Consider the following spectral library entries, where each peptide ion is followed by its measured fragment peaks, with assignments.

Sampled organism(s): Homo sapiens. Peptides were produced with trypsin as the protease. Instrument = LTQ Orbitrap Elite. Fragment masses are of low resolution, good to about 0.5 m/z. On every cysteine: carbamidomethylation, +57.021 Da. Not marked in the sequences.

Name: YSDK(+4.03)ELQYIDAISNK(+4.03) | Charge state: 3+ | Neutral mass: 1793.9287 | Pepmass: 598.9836
mz	relative abundance	label
181.04	3
227.02	3
231.08	2
235.05	2
243.12	3
249.04	3
251.20	3	b2
253.04	4
278.25	2
283.25	3
294.19	5
339.10	7
348.20	3	b3-18
352.24	6	y3
379.68	12
382.67	4	y7^2
392.56	6
410.21	7
434.51	8
438.25	8
483.67	15
485.04	12
493.15	12
507.26	12	b8-18^2
516.22	18	b8^2
549.36	14
572.91	20	b9^2
580.20	18
581.15	34
584.11	12
586.83	34
589.63	100
645.32	6
651.39	36	y6
654.40	9
657.36	9
665.77	13	b11^2
689.40	6
712.19	10
722.34	7
741.38	27
763.22	12
764.52	15	y7
766.18	10	b13^2
772.95	14	y13^2
785.32	15
797.07	11
798.07	15
829.36	6
840.32	5
868.42	10	b7
871.55	4
884.43	5
927.48	8	y8
942.54	5
943.52	5
954.60	4
965.67	4
966.51	6
984.49	4
1010.59	3
1031.47	9	b8
1057.75	5
1058.60	3
How sure: confident, 99%

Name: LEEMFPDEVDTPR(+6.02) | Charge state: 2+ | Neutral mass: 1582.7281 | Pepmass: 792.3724
mz	relative abundance	label
285.02	14
372.08	8	b3
379.19	3	y3
382.05	3
390.11	4
400.11	13
401.22	4
494.28	5	y4
501.35	3
503.20	6	b4
519.19	5
541.26	5	y9^2
542.33	5
574.26	5
593.33	6	y5
604.74	7
622.29	8	a5
644.60	5
650.26	20	b5
653.93	6
659.91	5
671.33	4	y11^2
700.91	5
709.99	9
743.30	21
769.15	10
773.48	12
774.45	28
775.41	9
780.76	25
783.11	28	precursor-18^2
829.29	4
837.43	4	y7
838.54	5
854.20	5
882.39	10
883.18	4
883.79	5
884.89	6
934.46	96	y8
935.50	5	y8 iso1
950.75	5
957.52	13
971.46	7
975.38	18
979.49	8
988.39	100
1005.45	8
1036.54	5
1037.42	7
1045.30	13
1046.00	89
1070.60	6
1071.57	4
1081.50	25	y9
1090.42	5	b9
1097.81	4
1168.64	3
1205.51	5	b10
1207.70	5
1212.55	7	y10
1306.63	5	b11
1307.63	3	b11 iso1
1341.77	4	y11
How sure: confident, 99%